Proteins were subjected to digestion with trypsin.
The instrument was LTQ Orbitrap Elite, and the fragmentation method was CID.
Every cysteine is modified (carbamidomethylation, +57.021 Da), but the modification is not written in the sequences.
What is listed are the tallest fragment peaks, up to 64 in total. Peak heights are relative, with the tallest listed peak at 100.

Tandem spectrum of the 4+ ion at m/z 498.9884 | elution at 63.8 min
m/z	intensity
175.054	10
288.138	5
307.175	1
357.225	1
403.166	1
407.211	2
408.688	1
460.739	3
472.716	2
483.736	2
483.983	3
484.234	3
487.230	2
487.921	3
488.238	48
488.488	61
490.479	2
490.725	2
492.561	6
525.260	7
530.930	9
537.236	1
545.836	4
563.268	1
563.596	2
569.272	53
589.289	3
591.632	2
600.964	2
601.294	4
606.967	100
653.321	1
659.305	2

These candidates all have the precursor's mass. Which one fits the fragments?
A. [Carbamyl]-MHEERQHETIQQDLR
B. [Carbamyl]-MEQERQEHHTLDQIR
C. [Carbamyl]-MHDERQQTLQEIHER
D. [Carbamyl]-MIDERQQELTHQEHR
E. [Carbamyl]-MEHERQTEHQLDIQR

Best fit: D
How many b and y ions match? 2 for A, 2 for B, 2 for C, 12 for D and 2 for E.

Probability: 0.85
Peak annotations:
m/z 460.739: y7^2
m/z 525.260: y8^2
m/z 589.289: y9^2
m/z 653.321: y10^2
m/z 530.930: y12^3
m/z 606.967: y14^3
m/z 175.054: b1
m/z 288.138: b2
m/z 403.166: b3
m/z 408.688: b6^2
m/z 472.716: b7^2
m/z 537.236: b8^2